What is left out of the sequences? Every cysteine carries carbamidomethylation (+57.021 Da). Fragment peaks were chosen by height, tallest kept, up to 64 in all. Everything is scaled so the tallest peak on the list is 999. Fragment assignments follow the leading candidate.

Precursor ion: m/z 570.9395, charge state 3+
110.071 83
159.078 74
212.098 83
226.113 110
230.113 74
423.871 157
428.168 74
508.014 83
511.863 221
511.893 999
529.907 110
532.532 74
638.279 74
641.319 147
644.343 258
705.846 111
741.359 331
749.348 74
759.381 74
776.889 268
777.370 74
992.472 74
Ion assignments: 644.343 (y6), 641.319 (y13^2+), 705.846 (y14^2+ +E), 741.359 (y15^2+ +A), 159.078 (b2 +AS), 230.113 (b3 +A), 110.071 (imm(H))
Proposed peptide: ASAAESAGGHLDPQNTGK [probable, 90%]
Theoretical neutral mass: 1709.7969 Da | Precursor error: -0.1 ppm | Share of listed intensity explained: 30% | Bonds covered: 5 of 17 | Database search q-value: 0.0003 | Neutral mass: 1709.797 Da

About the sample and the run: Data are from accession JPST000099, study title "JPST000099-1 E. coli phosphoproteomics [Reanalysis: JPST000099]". The sample analysed here came from Escherichia coli. Conditions of this sample: extract: phosphopeptide enrichment. Proteins were digested with trypsin. For these measurements the instrument was TripleTOF 5600.